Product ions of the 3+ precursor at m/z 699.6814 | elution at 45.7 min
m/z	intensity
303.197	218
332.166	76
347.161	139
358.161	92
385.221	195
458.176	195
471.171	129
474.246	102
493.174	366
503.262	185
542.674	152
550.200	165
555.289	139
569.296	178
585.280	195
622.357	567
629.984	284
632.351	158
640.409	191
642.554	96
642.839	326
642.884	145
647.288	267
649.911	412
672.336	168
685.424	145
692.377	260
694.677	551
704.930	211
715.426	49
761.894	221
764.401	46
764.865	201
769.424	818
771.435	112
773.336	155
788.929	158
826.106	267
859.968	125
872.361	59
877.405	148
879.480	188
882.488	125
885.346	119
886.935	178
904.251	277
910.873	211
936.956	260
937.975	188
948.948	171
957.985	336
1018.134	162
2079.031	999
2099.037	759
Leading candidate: QPTEEEVRDMLFAFTVGK
Assignment confidence: 90%
Calculated mass: 2096.0248 Da | Share of listed intensity explained: 21% | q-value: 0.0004 | From protein: Bifunctional purine biosynthesis protein PurH (purH, Q9ABY4) | Protein positions: 408-425 | Species: Caulobacter vibrioides | Precursor neutral mass: 2096.022 Da
Annotated peaks:
- 303.197: y3
- 622.357: y6
- 769.424: y7
- 385.221: y7 2+
- 642.839: y11 2+
- 692.377: y12 2+
- 764.865: b13-H2O 2+
- 358.161: internal EEV

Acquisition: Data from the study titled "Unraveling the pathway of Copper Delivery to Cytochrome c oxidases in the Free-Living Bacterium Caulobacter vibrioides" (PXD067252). The sample material stems from Caulobacter vibrioides NA1000. Recorded for this sample: strain: NA1000; material: whole cells. The peptides come from proteins digested with trypsin. The instrument was timsTOF Pro.